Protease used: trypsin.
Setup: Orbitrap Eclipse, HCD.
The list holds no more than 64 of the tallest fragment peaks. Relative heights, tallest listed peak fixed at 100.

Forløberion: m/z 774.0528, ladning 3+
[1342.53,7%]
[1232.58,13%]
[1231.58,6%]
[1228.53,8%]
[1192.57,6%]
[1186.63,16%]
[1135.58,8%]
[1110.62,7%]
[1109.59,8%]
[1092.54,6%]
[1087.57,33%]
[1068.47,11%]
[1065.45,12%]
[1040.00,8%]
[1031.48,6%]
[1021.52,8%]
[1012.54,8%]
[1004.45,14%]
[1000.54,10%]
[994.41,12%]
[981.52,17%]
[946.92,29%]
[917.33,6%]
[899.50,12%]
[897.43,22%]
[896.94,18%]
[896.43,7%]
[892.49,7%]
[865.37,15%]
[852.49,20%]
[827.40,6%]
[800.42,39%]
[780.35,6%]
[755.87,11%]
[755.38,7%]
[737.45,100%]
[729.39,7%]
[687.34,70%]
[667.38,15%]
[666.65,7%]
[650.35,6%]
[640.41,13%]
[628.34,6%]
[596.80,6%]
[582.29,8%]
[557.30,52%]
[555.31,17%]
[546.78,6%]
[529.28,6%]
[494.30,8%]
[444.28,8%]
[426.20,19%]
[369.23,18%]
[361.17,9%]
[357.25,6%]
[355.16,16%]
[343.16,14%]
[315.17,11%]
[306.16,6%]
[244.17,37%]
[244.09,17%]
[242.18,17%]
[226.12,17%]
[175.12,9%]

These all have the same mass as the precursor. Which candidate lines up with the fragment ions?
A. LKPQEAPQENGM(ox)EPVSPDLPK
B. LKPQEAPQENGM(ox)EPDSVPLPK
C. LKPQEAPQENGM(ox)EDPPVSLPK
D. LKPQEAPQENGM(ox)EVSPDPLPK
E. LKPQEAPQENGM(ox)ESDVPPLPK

C = LKPQEAPQENGM(ox)EDPPVSLPK. The b and y ion matches total 12 for A, 13 for B, 16 for C, 12 for D and 12 for E.

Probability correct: 0.99
Matched peaks: 737.45 y7; 244.17 y2; 852.49 y8; 426.20 PQEA internal; 369.23 y7²⁺; 242.18 b2; 981.52 y9; 355.16 PQE internal; 667.38 b6; 640.41 y6; 444.28 y4; 1040.00 y19²⁺; 1135.58 b10; 494.30 PPVSL internal; 1021.52 b9; 892.49 b8; 1031.48 y19-NH3²⁺; 357.25 y3; 650.35 b6-NH3; 596.80 b11²⁺; 827.40 y15²⁺